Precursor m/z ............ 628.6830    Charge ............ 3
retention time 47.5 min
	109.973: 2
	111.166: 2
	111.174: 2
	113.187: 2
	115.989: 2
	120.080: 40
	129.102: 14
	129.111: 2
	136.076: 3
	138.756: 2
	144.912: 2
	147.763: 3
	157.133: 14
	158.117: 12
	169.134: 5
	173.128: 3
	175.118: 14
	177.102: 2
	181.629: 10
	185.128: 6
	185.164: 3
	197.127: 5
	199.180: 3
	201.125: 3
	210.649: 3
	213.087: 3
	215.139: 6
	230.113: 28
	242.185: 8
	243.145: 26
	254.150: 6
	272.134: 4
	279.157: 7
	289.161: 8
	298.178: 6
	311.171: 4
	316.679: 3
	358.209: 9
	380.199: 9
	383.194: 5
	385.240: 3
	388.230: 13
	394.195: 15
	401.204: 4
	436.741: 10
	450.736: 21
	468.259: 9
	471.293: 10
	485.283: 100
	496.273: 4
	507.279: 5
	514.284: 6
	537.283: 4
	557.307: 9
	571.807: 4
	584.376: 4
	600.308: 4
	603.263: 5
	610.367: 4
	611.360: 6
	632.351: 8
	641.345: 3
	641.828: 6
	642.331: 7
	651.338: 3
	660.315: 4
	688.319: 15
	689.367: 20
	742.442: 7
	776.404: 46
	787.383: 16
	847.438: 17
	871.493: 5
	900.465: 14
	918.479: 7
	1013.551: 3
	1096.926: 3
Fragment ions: a2 157.133, b2 185.128, y2-17 213.087, y2 230.113, y3 358.209, b7(2+) 394.195, LEGT internal 401.204, b8(2+) 450.736, y4 471.293, b9(2+) 507.279, b10(2+) 571.807, y5 584.376, b11(2+) 600.308, b12-18(2+) 641.828, b12-17(2+) 642.331, b6 688.319, y7 742.442, b7 787.383, y8 871.493, b8 900.465, b9 1013.551
First choice: ALNDHHVLLEGTLLKPN
Match confidence: 99%
Elemental formula: C84H138N24O25
Explained intensity: 28%
Cleavages seen: 11 of 16
Measured neutral mass: 1883.027 Da
Cleavage: one end was not made by the enzyme
Residues the ladder does not order: A1-L2, N3-H6, P16-N17

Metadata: The specimen is from Arabidopsis thaliana. Recorded for this sample: material: seedlings; time: 1 week old; genotype: wild type; treatment: GFP-Trap pull-down; extract: GFP-Trap immunoprecipitate, on-bead digest. Proteins were proteolysed with trypsin. How were the spectra acquired? On Orbitrap Eclipse, using HCD.